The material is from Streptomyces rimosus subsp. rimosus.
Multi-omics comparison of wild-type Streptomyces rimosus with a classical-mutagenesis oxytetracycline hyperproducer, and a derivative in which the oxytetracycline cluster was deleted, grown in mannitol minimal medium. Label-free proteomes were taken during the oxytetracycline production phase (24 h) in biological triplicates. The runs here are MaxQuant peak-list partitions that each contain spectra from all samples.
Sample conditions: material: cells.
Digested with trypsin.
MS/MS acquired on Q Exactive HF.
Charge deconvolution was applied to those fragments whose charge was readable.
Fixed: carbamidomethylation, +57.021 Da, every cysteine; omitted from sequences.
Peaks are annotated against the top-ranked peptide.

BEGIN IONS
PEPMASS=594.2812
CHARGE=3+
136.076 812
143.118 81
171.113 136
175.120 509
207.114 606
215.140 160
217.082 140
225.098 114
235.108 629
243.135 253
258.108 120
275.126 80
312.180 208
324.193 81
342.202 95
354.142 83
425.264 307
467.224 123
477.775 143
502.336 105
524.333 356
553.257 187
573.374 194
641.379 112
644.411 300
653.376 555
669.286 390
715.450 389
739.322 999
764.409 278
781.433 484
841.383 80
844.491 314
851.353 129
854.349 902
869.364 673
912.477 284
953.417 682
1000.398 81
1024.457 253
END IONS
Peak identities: y1+ = 175.120 | y2+ = 312.180 | y3+ = 425.264 | y4+ = 524.333 | y5+ = 653.376 | y6+ = 781.433 | y7+ = 912.477 | b2+ = 225.098 | b3+ = 354.142 | b4+ = 467.224 | b6+ = 669.286 | b8+ = 869.364 | b9+ = 1000.398 | y6-NH3+ = 764.409 | b8-H2O+ = 851.353 | int EVI-H2O = 324.193 | int EVI = 342.202
What it could be:
1. HSELSDAEMQEVIHR: 99%
Formula: C73H117N23O27S; Calculated monoisotopic mass: 1779.8210 Da; Mass error: +0.4 ppm; Matched intensity: 38%; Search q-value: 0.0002; Protein match: Lysine--tRNA ligase (lysX1, A0ABY3YUJ0); Protein positions: 378-392; Organism: Streptomyces rimosus; Neutral mass: 1779.822 Da; Order not fixed by the main ion series: H1-S2, S5-D6, A7-E8